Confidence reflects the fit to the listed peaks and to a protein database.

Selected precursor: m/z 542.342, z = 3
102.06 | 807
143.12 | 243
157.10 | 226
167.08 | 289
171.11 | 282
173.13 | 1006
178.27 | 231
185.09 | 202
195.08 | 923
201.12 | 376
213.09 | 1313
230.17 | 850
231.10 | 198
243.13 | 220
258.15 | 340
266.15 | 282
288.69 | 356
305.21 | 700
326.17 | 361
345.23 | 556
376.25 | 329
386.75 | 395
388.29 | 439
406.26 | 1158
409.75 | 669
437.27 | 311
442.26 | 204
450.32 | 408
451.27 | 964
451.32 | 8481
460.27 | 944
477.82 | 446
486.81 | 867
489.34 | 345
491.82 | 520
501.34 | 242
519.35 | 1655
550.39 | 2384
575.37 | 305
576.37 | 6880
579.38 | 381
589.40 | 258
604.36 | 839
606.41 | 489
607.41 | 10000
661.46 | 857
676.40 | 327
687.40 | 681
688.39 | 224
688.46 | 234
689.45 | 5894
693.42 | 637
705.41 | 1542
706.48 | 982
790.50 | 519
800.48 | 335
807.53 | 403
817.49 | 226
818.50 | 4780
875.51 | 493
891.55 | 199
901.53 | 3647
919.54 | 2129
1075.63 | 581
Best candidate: (+304.21)-TIGLETVGVK(+304.21) 0.99
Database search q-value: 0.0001 | Protein match: Thioredoxin reductase 1, cytoplasmic (Txnrd1, Q9JMH6) | Position in protein: 413-422 | Protein's organism: Mus musculus | Neutral mass: 1624.004 Da | Stretches of unproven order: none
Identified fragments:
ion	m/z
y1	451.32
y2	550.39
y3	607.41
y4	706.48
y5	807.53
b1	406.26
b2	519.35
b3	576.37
b4	689.45
b5	818.50
b6	919.54
b8	1075.63
y3-H2O	589.40
y4-NH3^2+	345.23
y5-NH3	790.50
y6-NH3^2+	460.27
b2-H2O	501.34
b5-H2O	800.48
b6-H2O	901.53
a4	661.46
a6	891.55
IG-CO internal	143.12
VG internal	157.10
IG internal	171.11
TV-CO internal	173.13
TV internal	201.12
ET-H2O internal	213.09
ET internal	231.10
LE internal	243.13
TVG internal	258.15
immonium E	102.06
intact tag	305.21

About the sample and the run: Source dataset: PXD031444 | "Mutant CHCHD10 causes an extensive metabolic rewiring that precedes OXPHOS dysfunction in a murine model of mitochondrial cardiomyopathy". The material is from Mus musculus. Experimental condition: material: heart. Protein digestion was performed with trypsin. Data were collected with HCD fragmentation on Orbitrap Fusion Lumos.